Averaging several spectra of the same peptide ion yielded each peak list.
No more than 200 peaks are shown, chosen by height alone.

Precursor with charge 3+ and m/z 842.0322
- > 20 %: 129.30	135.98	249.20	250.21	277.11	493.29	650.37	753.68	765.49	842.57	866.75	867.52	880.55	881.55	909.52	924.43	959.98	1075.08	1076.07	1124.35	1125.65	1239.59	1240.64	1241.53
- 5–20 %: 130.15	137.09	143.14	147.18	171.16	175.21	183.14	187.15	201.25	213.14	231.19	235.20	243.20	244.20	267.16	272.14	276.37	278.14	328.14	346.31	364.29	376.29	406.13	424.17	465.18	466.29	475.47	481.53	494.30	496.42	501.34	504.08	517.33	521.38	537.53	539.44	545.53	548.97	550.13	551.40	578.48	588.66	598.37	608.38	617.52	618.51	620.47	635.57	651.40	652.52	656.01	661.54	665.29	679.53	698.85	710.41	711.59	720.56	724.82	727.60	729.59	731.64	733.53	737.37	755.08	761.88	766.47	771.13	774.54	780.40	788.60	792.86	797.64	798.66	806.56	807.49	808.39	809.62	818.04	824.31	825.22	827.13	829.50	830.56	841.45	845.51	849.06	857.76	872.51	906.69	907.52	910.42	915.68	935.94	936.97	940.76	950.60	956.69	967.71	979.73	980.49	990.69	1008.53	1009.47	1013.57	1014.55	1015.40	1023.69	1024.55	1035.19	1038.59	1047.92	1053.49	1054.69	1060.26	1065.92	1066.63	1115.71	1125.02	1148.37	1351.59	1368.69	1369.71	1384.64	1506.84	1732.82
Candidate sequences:
* LYVTEADPEHEPYVDDTN(deam)MER (prob. 0.99)
Molecular formula: C108H158N26O42S
Monoisotopic mass: 2523.0748 Da
Matched intensity: 29%
Bonds covered: 10 of 20
Peak labels:
249.20 → a2
1240.64 → y10
135.98 → Y immonium
866.75 → y14++
1075.08 → y18++
277.11 → b2
1124.35 → y19++
959.98 → y16++
1241.53 → y10 iso1
924.43 → y15++
175.21 → y1
1369.71 → y11
1024.55 → y17++
1506.84 → y12
376.29 → b3
1732.82 → y14

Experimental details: The sample originates from Zea mays. Peptides were fragmented with HCD. Fragment m/z values are accurate only to about 0.5.